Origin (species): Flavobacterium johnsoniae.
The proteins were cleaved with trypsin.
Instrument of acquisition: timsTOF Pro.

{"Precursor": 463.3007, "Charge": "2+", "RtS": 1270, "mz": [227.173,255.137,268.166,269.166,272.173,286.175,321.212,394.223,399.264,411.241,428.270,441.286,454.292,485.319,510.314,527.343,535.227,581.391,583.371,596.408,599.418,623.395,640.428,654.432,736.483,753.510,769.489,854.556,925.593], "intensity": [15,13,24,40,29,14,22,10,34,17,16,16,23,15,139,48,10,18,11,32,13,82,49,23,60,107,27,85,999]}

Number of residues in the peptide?
It has 8 residues.

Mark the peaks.
b_3-H2O = 268.166, y_2 = 272.173, b_3 = 286.175, b_4 = 399.264, y_3-NH3 = 411.241, y_3 = 428.270, precursor-H2O^2 = 454.292, y_4-NH3 = 510.314, y_4 = 527.343, y_5-NH3 = 623.395, y_5 = 640.428, b_6 = 654.432, y_6-NH3 = 736.483, y_6 = 753.510, y_7 = 854.556, precursor = 925.593

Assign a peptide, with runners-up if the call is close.
ATLIVRPR (prob. 99%)

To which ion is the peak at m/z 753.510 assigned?
At m/z 753.510 the ion is y_6, which denotes the last 6 residues (LIVRPR), charge 1+.

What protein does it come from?
Malate synthase (BKM63_09685, A0A1J7CQK2), residues 163 to 170; the same sequence is also encoded elsewhere (other genes: 1).